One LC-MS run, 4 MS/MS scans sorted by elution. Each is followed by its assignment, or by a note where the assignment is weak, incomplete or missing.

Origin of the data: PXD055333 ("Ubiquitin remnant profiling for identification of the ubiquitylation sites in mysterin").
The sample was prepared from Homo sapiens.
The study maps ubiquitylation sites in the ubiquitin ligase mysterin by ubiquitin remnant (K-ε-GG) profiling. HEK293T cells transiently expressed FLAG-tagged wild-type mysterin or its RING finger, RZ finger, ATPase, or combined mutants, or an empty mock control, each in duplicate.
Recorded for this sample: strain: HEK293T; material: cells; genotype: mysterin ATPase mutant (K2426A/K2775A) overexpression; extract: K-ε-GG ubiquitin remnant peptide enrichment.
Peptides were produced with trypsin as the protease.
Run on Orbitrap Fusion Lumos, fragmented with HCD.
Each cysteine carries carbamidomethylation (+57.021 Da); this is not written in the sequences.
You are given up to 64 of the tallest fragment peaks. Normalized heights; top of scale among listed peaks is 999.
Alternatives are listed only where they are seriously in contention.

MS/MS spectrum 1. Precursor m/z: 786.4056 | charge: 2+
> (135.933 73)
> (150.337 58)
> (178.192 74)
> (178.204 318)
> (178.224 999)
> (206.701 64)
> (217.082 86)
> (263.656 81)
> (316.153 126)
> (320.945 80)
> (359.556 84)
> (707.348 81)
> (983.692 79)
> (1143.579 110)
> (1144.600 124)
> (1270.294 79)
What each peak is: {"b2": 217.08, "b3": 316.15, "y9": 1143.58}
Possible identities:
  SEVLGTQSK[GG]AFYK: low
  SEVLGTQSKAFYK[GG]: very low
The site of the modification is ambiguous.

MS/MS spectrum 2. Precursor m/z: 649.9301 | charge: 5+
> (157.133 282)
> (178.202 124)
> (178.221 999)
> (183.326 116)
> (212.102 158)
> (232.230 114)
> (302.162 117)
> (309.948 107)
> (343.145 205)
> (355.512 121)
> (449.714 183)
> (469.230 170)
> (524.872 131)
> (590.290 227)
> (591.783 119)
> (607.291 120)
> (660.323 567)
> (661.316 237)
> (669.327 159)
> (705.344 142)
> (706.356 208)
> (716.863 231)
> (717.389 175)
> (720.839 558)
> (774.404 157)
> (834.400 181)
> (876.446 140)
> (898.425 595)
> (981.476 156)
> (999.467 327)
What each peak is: {"a2": 157.13, "int PN": 212.10, "int PNM": 343.15, "y8 2+": 449.71, "b8 2+": 469.23, "b10 2+": 590.29, "y5": 607.29, "b12-H2O 2+": 660.32, "b6": 661.32, "b12 2+": 669.33, "b13-H2O 2+": 716.86, "y13 2+": 720.84, "b7": 774.40, "y8": 898.43, "y9-H2O": 981.48, "y9": 999.47}
Possible identities:
  ALSDHHIYLEGTLLK[GG]PNMVTPGHACTQK: fairly high
PTMs: a diglycine remnant of ubiquitin on K15 | Molecular formula: C141H225N41O43S2 | Monoisotopic mass: 3244.6121 Da | Precursor mass error: +0.6 ppm | Explained intensity: 61% | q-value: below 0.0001

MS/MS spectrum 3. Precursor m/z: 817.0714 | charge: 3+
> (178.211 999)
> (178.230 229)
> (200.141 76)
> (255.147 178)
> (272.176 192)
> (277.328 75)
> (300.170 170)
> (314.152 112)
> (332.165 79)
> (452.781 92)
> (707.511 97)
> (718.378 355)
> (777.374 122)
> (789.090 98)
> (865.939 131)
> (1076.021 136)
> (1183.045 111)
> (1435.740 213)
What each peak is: {"b3-H2O": 314.15, "b3": 332.17, "y12 2+": 718.38, "y12": 1435.74}
Possible identities:
  MSLFYAEATPM[Oxidation]LK[GG]TLSDATTK: very low
  MSLFYAEATPM[Oxidation]LKTLSDATTK[GG]: very low
The site of the modification is ambiguous.

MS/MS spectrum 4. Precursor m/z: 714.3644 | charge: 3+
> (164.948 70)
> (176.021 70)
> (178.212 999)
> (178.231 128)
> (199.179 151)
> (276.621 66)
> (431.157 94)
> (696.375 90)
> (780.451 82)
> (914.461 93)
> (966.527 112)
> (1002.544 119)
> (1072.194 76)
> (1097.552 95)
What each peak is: {"a2": 199.18, "y6": 966.53, "y7": 1097.55}
Possible identities:
  IIGATDSSGELMFLMK[GG]WK: low